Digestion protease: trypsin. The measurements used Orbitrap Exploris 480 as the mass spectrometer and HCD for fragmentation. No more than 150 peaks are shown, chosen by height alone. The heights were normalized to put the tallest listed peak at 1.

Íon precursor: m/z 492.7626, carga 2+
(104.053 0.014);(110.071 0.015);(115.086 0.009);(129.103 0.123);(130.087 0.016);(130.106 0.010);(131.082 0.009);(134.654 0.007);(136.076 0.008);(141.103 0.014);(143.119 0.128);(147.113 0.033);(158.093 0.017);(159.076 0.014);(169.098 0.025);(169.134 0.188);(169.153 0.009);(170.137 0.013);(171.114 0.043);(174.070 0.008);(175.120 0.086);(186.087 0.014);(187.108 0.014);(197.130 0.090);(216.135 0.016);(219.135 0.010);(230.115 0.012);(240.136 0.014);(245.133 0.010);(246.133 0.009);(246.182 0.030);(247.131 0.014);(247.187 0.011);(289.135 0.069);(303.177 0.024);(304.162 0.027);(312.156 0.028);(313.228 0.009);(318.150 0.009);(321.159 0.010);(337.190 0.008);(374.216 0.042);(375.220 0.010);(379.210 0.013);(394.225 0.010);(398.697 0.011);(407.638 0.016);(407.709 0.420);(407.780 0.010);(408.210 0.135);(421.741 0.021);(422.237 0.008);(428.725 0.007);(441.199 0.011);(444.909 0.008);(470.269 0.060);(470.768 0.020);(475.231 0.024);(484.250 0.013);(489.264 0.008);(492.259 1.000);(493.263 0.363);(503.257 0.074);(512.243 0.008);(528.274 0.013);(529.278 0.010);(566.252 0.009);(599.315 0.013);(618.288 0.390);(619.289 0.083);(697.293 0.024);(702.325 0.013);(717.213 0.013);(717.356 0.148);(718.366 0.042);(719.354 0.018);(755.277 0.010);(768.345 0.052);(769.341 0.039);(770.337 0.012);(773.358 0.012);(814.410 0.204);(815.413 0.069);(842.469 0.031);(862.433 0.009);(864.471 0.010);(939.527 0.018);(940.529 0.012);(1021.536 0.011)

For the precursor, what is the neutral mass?
Multiplying (m/z − 1.00728) by 2 gives a neutral mass of 983.511 Da.

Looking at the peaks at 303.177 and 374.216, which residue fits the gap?
The interval measures 71.039 and matches alanine (A), residue mass 71.037.

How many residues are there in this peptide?
Peptide length = 10 residues.

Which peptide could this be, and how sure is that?
AVPVDEAAGR
Match confidence: near certain

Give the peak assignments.
143.119 → a2
158.093 → y1-NH3
169.134 → int. VP-CO
170.137 → int. VP-CO iso1
171.114 → b2
175.120 → y1
197.130 → int. VP
303.177 → y3
312.156 → int. PVD
374.216 → y4
375.220 → y4 iso1
407.709 → y8 2+
408.210 → y8 2+ iso1
441.199 → int. PVDE
484.250 → precursor-NH3 2+
503.257 → y5
618.288 → y6
619.289 → y6 iso1
717.356 → y7
718.366 → y7 iso1
814.410 → y8
815.413 → y8 iso1

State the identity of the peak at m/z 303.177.
The peak at m/z 303.177 comes from y3, that is, the last 3 residues (AGR), charge 1+.

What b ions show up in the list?
b2.